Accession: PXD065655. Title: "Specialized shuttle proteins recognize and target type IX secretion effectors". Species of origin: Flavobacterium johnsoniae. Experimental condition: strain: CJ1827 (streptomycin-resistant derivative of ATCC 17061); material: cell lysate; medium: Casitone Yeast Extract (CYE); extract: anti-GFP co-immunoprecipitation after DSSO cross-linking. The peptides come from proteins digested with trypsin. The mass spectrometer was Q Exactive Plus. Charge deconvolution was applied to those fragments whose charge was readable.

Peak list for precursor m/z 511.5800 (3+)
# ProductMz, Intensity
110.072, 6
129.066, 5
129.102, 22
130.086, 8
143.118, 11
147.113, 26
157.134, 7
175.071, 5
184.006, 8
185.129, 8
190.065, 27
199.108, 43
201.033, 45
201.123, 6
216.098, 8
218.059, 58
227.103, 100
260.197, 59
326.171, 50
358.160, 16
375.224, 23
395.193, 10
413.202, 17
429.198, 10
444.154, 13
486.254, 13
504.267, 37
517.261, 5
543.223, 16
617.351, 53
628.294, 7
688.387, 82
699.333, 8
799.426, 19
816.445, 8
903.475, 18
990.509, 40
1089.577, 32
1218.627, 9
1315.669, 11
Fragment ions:
147.113	y1+
260.197	y2+
375.224	y3+
504.267	y4+
617.351	y5+
688.387	y6+
816.445	y7+
903.475	y8+
990.509	y9+
1089.577	y10+
1218.627	y11+
1315.669	y12+
218.059	b2+
444.154	b4+
543.223	b5+
129.102	y1-H2O+
130.086	y1-NH3+
486.254	y4-H2O+
799.426	y7-NH3+
190.065	a2+
157.134	int(AL-CO)
175.071	int(SS)
185.129	int(AL)
199.108	int(PE-CO)
216.098	int(SQ)
227.103	int(PE)
326.171	int(PEV)
358.160	int(LED)
413.202	int(PEVS)
429.198	int(ALED)
628.294	int(PEVSSQ)
Assignment: GC(+57.02)PEVSSQALEDLK - 99%
PTMs: carbamidomethylation on C2 | Molecular formula: C63H105N17O25S | Precursor mass error: -0.4 ppm | Intensity explained: 89% | Bonds covered: 12 of 13 | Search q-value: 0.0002 | Taxon: Flavobacterium johnsoniae | Precursor neutral mass: 1531.718 Da | Order not fixed by the main ion series: G1-C2